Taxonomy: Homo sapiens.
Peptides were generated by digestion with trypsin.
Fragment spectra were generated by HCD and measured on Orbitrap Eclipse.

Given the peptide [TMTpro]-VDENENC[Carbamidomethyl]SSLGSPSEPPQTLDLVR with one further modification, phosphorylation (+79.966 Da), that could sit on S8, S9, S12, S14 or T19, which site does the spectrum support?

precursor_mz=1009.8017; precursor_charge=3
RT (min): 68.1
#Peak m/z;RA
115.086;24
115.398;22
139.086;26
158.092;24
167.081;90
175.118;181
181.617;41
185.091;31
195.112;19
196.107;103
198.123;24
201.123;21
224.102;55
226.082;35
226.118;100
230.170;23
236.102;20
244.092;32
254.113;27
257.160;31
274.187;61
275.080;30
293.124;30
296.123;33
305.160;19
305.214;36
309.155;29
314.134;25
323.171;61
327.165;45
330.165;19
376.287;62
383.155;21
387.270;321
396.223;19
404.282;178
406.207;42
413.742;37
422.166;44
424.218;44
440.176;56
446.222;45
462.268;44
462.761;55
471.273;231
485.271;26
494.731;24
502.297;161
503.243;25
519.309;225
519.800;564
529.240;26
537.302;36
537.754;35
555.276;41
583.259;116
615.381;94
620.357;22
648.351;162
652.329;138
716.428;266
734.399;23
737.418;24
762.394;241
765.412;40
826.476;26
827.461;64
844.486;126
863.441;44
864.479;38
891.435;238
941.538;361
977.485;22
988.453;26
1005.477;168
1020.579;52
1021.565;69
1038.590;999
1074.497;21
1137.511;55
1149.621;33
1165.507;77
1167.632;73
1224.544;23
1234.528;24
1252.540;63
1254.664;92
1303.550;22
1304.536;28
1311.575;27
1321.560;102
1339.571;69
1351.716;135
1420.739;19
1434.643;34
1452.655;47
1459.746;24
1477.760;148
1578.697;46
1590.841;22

Judged by y11+ at 1254.664 and y12+ at 1351.716, the fit is to S12 and not to S14. S12, not S9, is consistent with b9+ at 1339.571 and b10+ at 1452.655. Judged by b8+ at 1252.540, b9+ at 1339.571 and b10+ at 1452.655, the fit is to S12 and not to S8. The location is S12: [TMTpro]-VDENENC[Carbamidomethyl]SSLGS[Phospho]PSEPPQTLDLVR.

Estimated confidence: 99%
Ions assigned: 158.092 y1-NH3+, 167.081 internal-PS-H2O, 175.118 y1+, 185.091 internal-PS, 195.112 internal-PP, 198.123 internal-PQ-CO, 201.123 internal-SL, 226.082 internal-EN-H2O, 226.118 internal-PQ, 244.092 internal-EN, 257.160 y2-NH3+, 274.187 y2+, 275.080 internal-NC[Carbamidomethyl], 296.123 internal-PSE-H2O, 305.214 tag ion, 309.155 internal-PQT-H2O, 314.134 internal-PSE, 323.171 internal-PPQ, 327.165 internal-PQT, 330.165 internal-TLD, 376.287 a1+, 387.270 y3+, 404.282 b1+, 413.742 y7-H2O++, 424.218 internal-PPQT, 462.268 y8-H2O++, 462.761 y8-NH3++, 471.273 y8++, 485.271 y4-NH3+, 502.297 y4+, 519.309 b2+, 519.800 y9++, 537.302 internal-PPQTL, 555.276 internal-PQTLD, 615.381 y5+, 620.357 a3+, 648.351 b3+, 652.329 internal-PPQTLD, 716.428 y6+, 734.399 a4+, 762.394 b4+, 826.476 y7-H2O+, 827.461 y7-NH3+, 844.486 y7+, 863.441 a5+, 891.435 b5+, 941.538 y8+, 977.485 a6+, 988.453 b6-NH3+, 1005.477 b6+, 1020.579 y9-H2O+, 1021.565 y9-NH3+, 1038.590 y9+, 1137.511 a7+, 1149.621 y10-H2O+, 1165.507 b7+, 1167.632 y10+, 1224.544 a8+, 1234.528 b8-H2O+, 1252.540 b8+, 1254.664 y11+, 1303.550 y23-H2O++, 1311.575 a9+, 1321.560 b9-H2O+, 1339.571 b9+, 1351.716 y12+, 1420.739 y13-H3PO4+, 1434.643 b10-H2O+, 1452.655 b10+, 1477.760 y14-H3PO4+, 1578.697 b12-H3PO4+, 1590.841 y15-H3PO4+